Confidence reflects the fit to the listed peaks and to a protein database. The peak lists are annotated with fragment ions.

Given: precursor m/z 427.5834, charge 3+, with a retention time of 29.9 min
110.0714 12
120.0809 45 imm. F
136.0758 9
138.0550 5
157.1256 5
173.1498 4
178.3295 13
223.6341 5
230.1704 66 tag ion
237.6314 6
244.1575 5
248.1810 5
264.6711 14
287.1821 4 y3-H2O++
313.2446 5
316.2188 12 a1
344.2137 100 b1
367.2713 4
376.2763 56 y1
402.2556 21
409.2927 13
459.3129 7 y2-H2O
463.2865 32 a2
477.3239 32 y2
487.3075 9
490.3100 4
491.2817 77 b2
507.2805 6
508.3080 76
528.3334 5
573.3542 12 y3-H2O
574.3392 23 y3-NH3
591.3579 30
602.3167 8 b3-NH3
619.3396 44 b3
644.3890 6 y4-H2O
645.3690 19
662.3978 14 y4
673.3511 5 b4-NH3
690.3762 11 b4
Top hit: (tmt)-NFQANTK(tmt)
ID confidence: very high
Mods: a TMT 6/10/11-plex tag on the N-terminus and a TMT 6/10/11-plex tag on K7; Calculated monoisotopic mass: 1279.7290 Da; Error: -0.5 ppm; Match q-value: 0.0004; Source protein: DnaJ homolog subfamily C member 8 (DNAJC8, O75937); Protein positions: 225-231; Species: Homo sapiens

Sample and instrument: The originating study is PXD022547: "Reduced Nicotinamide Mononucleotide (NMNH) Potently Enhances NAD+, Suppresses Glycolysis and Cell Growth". The sample derives from Homo sapiens. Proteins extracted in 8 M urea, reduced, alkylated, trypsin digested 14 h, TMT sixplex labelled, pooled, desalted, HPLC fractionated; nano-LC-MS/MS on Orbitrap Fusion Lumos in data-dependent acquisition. Sample conditions: material: cultured cells. The sample was digested using trypsin. MS instrument: Orbitrap Fusion Lumos | fragmentation: HCD.